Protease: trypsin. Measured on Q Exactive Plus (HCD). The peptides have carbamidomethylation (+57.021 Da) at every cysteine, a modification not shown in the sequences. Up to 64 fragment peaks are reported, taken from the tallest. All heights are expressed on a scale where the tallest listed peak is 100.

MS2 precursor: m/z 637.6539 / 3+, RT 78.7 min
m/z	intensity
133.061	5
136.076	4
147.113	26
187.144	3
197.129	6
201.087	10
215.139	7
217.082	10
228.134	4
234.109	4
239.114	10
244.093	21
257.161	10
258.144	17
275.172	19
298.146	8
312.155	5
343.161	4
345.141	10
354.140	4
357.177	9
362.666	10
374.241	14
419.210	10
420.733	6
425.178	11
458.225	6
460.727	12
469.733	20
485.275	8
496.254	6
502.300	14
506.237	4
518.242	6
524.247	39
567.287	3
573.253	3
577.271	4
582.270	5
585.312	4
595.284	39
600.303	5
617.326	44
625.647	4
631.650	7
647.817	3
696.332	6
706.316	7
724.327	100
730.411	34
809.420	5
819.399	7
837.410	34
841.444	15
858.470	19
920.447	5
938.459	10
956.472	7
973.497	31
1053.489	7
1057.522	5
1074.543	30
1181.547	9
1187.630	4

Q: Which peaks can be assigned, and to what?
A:
y1: 147.11
internal LT-CO: 187.14
internal LT-H2O: 197.13
internal AE: 201.09
internal LT: 215.14
internal TD: 217.08
internal QV: 228.13
b2: 239.11
internal DQ: 244.09
y2-H2O: 257.16
y2-NH3: 258.14
y2: 275.17
b6++: 298.15
internal DQV: 343.16
internal TDQ: 345.14
b3: 354.14
internal DQL: 357.18
b7++: 362.67
y3: 374.24
b8++: 419.21
y7-H2O++: 420.73
b4: 425.18
internal LTDQ: 458.23
b9-H2O++: 460.73
b9++: 469.73
y4-NH3: 485.28
a5: 496.25
y4: 502.30
b5-H2O: 506.24
b10-H2O++: 518.24
b5: 524.25
a6: 567.29
b6-H2O: 577.27
b11-H2O++: 582.27
y10-H2O++: 585.31
b6: 595.28
y5-NH3: 600.30
y5: 617.33
precursor-H2O+++: 631.65
b12++: 647.82
b13-H2O++: 696.33
b7-H2O: 706.32
b7: 724.33
y6: 730.41
a8: 809.42
b8-H2O: 819.40
b8: 837.41
y7-NH3: 841.44
y7: 858.47
b9-H2O: 920.45
b9: 938.46
y8-NH3: 956.47
y8: 973.50
b10: 1053.49
y9-NH3: 1057.52
y9: 1074.54
b11: 1181.55
y10: 1187.63

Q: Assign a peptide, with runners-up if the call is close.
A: HTDAVAELTDQLDQVQK (very high, 99%)